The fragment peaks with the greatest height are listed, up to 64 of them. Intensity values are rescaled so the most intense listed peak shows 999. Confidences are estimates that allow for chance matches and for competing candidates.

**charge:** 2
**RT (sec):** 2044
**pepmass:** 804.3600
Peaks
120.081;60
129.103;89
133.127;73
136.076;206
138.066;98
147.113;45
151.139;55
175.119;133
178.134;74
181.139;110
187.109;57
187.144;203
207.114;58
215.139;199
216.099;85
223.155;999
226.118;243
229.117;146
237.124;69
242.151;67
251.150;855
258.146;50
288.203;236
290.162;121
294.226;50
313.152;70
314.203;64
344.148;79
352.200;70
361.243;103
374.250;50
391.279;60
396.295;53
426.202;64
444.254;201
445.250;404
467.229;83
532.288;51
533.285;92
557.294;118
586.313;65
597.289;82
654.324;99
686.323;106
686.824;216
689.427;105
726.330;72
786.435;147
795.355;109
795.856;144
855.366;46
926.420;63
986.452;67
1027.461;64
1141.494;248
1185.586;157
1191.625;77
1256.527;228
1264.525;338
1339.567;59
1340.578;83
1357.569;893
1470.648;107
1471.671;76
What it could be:
1. HITN[Deamidated]NTAEEYVC[Carbamidomethyl]R: 99%
Mods: deamidation on N4 and carbamidomethylation on C12 | Chemical formula: C66H102N20O25S | Monoisotopic mass: 1606.7046 Da | Precursor mass error: +0.5 ppm | Matched intensity: 52% | Cleavages seen: 10 of 12 | Precursor neutral mass: 1606.705 Da
Fragment ions: 136.076 [Y immonium]; 175.119 [y1]; 187.144 [internal IT-CO]; 215.139 [internal IT]; 216.099 [internal NT]; 223.155 [a2]; 251.150 [b2]; 352.200 [b3]; 467.229 [b4]; 597.289 [y4]; 726.330 [y5]; 795.355 [parent-H2O²⁺]; 795.856 [parent-NH3²⁺]; 855.366 [y6]; 926.420 [y7]; 1027.461 [y8]; 1141.494 [y9]; 1256.527 [y10]; 1339.567 [y11-H2O]; 1340.578 [y11-H2O M+1]; 1357.569 [y11]; 1470.648 [y12]

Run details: Sample origin: Homo sapiens. Sample details: strain: HCA2-hTert; material: primary fibroblasts; genotype: ATG5 knockout; treatment: heavy SILAC labeling (13C6 Arg, 13C6 Lys); time: 4 days of labeling; medium: SILAC MEM with 15% dialyzed FBS; setting: confluent quiescent culture; fraction: 2. Fragmentation: HCD.